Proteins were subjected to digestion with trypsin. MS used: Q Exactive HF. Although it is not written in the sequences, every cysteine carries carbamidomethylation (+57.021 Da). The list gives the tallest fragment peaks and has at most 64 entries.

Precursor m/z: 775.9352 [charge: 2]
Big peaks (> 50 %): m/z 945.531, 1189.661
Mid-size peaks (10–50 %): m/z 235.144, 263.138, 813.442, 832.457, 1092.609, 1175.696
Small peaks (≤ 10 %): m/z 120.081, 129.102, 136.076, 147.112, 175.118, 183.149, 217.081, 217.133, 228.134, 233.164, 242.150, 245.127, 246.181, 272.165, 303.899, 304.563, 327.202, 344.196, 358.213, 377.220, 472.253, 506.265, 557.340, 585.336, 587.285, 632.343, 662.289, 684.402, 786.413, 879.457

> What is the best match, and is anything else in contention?
YVVPFIGGIVEMVK
Est. probability: 99%

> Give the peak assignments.
1189.661 -> y11, 832.457 -> y8, 263.138 -> b2, 1092.609 -> y10, 235.144 -> a2, 245.127 -> b2-H2O, 585.336 -> internal PFIGGI, 506.265 -> y4, 472.253 -> internal PFIGG, 136.076 -> imm(Y), 377.220 -> y3, 120.081 -> imm(F), 358.213 -> internal PFI, 246.181 -> y2, 327.202 -> internal GGIV, 147.112 -> y1, 228.134 -> internal IGG, 344.196 -> b3-H2O, 129.102 -> y1-H2O

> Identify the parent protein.
C-22 sterol desaturase (PPAR00522_LOCUS12747, A0A7S0V0I1, Polytomella parva), residues 73 to 86.

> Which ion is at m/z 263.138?
m/z 263.138 is labelled b2, which refers to the first 2 residues (YV), charge 1+.

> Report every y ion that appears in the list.
y1, y2, y3, y4, y8, y10 and y11.